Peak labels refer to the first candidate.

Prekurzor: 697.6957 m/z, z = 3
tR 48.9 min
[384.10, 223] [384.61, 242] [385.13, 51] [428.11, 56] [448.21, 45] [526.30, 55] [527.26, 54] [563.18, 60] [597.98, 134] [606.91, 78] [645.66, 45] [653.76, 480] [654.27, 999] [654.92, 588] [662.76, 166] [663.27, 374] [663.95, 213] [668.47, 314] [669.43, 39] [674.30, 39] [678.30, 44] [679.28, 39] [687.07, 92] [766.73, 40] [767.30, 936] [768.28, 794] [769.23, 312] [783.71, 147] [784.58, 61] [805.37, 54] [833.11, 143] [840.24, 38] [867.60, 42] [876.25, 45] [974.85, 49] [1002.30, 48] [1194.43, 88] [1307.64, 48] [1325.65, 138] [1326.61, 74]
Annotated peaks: [(428.11, "y4"), (767.30, "y7 +PEL"), (384.10, "y7++"), (783.71, "y14++"), (840.24, "y15++ +L"), (526.30, "b5"), (663.27, "b12++"), (876.25, "b16++"), (1307.64, "b12-NH3")]
Candidates:
#1 GIEILNQVQESLPELSNHA - very likely
Theoretical neutral mass: 2090.0644 Da
Explained intensity: 26%
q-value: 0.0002
From protein: Inter-alpha-trypsin inhibitor heavy chain H1 (ITIH1, P19827)
Protein's organism: Homo sapiens
Peptide ends: one end was not made by the enzyme

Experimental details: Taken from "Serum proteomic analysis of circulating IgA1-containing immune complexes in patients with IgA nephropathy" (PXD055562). Taxon: Homo sapiens. Experimental condition: material: blood serum; extract: monomeric IgA1 fraction. The peptides come from proteins digested with trypsin. Which instrument? LTQ Orbitrap Velos. Fragment m/z values are accurate only to about 0.5.